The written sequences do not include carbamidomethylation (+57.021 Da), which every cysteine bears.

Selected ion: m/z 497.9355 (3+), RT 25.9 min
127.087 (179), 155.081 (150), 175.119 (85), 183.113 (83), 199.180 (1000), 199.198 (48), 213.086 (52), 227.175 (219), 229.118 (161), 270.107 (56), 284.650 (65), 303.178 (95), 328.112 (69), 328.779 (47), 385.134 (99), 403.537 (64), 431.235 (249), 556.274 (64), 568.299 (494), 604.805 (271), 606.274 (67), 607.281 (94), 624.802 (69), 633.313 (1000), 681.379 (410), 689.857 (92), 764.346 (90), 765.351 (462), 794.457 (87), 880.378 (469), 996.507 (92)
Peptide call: IIGPDDSIIHQGAR
How sure: very high
Error: +0.4 ppm
Protein: GOLD domain-containing protein (NEZAVI_LOCUS1012, A0A9P0E745)
Organism: Nezara viridula
Fragment annotation: {"127.087": "internal GP-CO", "155.081": "internal GP", "175.119": "y(1)", "199.180": "a(2)", "213.086": "internal PD", "227.175": "b(2)", "270.107": "internal GPD", "284.650": "y(5)²⁺", "303.178": "y(3)", "328.112": "internal PDD", "385.134": "internal GPDD", "403.537": "y(11)³⁺", "431.235": "y(4)", "556.274": "y(10)²⁺", "568.299": "y(5)", "604.805": "y(11)²⁺", "624.802": "y(12)-NH3²⁺", "633.313": "y(12)²⁺", "681.379": "y(6)", "689.857": "y(13)²⁺", "794.457": "y(7)", "996.507": "y(9)"}

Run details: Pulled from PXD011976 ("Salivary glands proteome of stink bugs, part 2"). Sample: Nezara viridula. Conditions of this sample: material: salivary glands; sex and stage: mature female; extract: soluble protein extract, trypsin digest. Digest: trypsin. Which instrument? Q Exactive Plus.